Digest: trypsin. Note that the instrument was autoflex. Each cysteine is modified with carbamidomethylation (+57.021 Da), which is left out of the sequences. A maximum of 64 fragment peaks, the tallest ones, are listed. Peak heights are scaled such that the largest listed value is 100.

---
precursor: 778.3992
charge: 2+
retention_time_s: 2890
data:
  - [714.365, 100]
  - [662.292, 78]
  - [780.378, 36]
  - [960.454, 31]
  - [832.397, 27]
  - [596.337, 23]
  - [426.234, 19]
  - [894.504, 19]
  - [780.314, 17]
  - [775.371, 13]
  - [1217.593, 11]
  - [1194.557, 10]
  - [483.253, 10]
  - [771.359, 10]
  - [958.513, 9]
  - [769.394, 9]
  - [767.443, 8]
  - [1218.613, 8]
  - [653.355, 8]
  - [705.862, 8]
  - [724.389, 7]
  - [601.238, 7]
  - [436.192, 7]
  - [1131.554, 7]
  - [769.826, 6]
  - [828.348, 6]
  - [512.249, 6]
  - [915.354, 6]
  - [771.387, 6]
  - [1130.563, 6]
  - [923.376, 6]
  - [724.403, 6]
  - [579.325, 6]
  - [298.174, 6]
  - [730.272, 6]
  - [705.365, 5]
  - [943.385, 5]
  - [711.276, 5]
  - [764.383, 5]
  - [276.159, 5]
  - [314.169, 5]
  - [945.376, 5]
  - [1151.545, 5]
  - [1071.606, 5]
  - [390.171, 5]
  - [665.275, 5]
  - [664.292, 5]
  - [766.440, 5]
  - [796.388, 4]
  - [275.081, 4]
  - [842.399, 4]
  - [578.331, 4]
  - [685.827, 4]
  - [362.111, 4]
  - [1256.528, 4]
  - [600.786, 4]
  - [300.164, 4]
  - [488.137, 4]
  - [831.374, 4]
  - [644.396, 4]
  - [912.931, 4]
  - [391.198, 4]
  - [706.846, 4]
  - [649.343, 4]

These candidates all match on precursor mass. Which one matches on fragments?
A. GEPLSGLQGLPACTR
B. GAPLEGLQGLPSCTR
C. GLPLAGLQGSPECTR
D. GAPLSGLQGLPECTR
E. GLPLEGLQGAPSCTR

GAPLSGLQGLPECTR, candidate D. Ion matches (b and y): 1 for A, 3 for B, 3 for C, 13 for D and 1 for E.

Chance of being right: 99%
Fragment assignments:
PLS internal	298.17
b5	426.23
y3	436.19
b6	483.25
b7-18	578.33
b7	596.34
y11-17^2	600.79
y5	662.29
y13-18^2	705.37
y13-17^2	705.86
y13^2	714.37
b8	724.40
b9-17	764.38
precursor-18^2	769.39
y6	775.37
y7	832.40
b10	894.50
y8	960.45
y10	1130.56
y11	1217.59